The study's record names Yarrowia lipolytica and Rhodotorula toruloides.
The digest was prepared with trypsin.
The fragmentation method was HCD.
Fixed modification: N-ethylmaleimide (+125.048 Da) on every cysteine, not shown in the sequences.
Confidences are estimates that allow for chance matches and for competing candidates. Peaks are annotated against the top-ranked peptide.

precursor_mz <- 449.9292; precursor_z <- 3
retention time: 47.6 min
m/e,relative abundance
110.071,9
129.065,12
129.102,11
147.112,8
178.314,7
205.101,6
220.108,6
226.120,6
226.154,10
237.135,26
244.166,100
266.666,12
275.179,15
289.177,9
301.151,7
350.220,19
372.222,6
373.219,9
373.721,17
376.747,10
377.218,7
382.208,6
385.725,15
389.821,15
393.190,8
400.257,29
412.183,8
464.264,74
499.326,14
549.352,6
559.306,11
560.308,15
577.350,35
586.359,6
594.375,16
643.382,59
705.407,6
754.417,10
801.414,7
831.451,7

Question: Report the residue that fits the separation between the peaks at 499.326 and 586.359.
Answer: Subtraction gives 87.033, which matches the residue mass of serine (S) (87.032).

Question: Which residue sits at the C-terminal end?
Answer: Lysine [K].

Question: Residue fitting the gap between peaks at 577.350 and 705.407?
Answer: Gap: 128.057 | Match: glutamine (Q) | Residue mass: 128.059

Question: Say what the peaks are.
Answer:
* 147.112 = y1 +K
* 244.166 = y2 +P
* 400.257 = y4 +GV
* 499.326 = y5 +V
* 586.359 = y6 +S
* 643.382 = y7 +G
* 237.135 = b2 +VH
* 350.220 = b3 +L
* 464.264 = b4 +N
* 577.350 = b5 +L
* 289.177 = b5 2+
* 705.407 = b6 +Q
* 129.102 = y1-H2O
* 226.154 = y2-H2O
* 754.417 = y8-NH3
* 377.218 = y8-H2O 2+
* 831.451 = b8-H2O
* 549.352 = a5
* 301.151 = internal-GSVG
* 110.071 = imm. H

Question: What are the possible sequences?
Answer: VHLNLQGSVGVPK
Reliability: 99%
Other candidates: none

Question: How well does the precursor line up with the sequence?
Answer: The calculated m/z comes out at 449.9296, for an error of -0.9 ppm.

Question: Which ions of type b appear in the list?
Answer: b2, b3, b4, b5 and b6.

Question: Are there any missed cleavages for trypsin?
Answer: Count: 0.

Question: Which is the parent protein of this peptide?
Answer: CnHHK4 protein (AAT19DRAFT_11443, A0A2S9ZWT2, Rhodotorula toruloides), residues 1307 to 1319; the same sequence is also encoded elsewhere (other genes: 1).